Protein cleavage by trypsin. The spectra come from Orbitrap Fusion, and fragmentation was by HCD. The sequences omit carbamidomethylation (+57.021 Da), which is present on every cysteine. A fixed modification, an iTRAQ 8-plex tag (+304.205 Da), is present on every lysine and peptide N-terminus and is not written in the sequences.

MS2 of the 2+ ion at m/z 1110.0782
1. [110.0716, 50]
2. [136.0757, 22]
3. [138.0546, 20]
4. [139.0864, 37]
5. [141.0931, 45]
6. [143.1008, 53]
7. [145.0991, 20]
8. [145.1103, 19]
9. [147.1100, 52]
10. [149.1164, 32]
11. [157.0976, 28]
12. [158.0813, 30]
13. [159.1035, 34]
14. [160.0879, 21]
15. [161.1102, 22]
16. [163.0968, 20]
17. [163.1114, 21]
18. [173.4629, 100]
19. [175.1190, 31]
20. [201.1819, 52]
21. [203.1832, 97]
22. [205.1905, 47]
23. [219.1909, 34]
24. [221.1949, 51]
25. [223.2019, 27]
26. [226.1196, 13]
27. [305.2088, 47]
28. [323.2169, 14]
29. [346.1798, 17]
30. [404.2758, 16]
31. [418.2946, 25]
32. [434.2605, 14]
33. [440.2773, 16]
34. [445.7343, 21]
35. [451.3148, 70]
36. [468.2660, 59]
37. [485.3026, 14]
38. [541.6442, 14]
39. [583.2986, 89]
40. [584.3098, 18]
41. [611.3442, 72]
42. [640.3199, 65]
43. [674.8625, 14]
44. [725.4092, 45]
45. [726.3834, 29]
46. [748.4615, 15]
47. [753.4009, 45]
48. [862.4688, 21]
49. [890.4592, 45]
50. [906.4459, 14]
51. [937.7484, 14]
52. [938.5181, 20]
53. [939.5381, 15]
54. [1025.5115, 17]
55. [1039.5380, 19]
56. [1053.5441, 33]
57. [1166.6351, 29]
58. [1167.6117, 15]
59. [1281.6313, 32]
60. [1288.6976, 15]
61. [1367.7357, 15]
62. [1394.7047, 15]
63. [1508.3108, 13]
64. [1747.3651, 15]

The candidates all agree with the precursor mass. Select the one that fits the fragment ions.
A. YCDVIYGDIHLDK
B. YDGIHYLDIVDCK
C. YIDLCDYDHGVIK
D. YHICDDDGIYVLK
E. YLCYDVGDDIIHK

Answer: B (YDGIHYLDIVDCK).

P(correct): 99%
Peak assignments: b2 (583.30) | y2 (611.34) | y1 (451.31) | b3 (640.32) | b1 (468.27) | imm H (110.07) | intact tag (305.21) | a4 (725.41) | b5 (890.46) | b4 (753.40) | y6 (1053.54) | b8 (1281.63) | y7 (1166.64) | imm Y (136.08) | a5 (862.47) | y5 (938.52) | a1 (440.28) | b9 (1394.70)